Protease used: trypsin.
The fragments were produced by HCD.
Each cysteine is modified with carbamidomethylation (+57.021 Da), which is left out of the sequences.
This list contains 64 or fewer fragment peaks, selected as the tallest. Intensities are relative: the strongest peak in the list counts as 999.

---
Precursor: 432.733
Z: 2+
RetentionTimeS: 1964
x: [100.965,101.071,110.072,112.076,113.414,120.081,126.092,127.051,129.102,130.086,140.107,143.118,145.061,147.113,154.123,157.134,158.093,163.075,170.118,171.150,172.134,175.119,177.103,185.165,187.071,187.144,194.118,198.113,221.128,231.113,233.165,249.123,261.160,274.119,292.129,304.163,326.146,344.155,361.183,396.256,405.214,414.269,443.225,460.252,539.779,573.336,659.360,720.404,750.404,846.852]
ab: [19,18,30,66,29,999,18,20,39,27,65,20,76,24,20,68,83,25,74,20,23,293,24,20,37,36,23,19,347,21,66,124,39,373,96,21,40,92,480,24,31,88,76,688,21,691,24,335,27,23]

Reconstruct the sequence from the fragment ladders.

Given a precursor m/z of 432.733 and a charge of 2+, the neutral mass equals 863.451 Da.

With water plus a proton (19.018) as the starting point, the y ladder from the C-terminus reads:
y1 175.119: +156.101 = R
y2 304.163: +129.044 = E
y3 361.183: +57.020 = G
y4 460.252: +99.069 = V
y5 573.336: +113.084 = L/I
y6 720.404: +147.068 = F
Spacing between the final y ion and MH+: 144.05 = tentatively G + S, order unknown

Reading from the N-terminal end, the b series starts at a proton (1.007):
b? 145.061: +144.054 = tentatively G + S, order unknown
b? 292.129: +147.068 = F
b? 405.214: +113.085 = L/I

Combined: [gap 144.054]FLVGER. These steps give only the mass of each gap. L = Leu or Ile.

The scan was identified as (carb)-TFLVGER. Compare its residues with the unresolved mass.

144.054: (carb)-T, 144.053 by calculation
The whole peptide comes to 863.450 Da, against 863.451 measured.

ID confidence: 90%
Annotation: 120.081 -> imm. F, 145.061 -> b1+, 158.093 -> y1-NH3+, 175.119 -> y1+, 187.071 -> internal GE, 233.165 -> internal FL-CO, 261.160 -> internal FL, 274.119 -> b2-H2O+, 292.129 -> b2+, 304.163 -> y2+, 344.155 -> y3-NH3+, 361.183 -> y3+, 405.214 -> b3+, 443.225 -> y4-NH3+, 460.252 -> y4+, 573.336 -> y5+, 720.404 -> y6+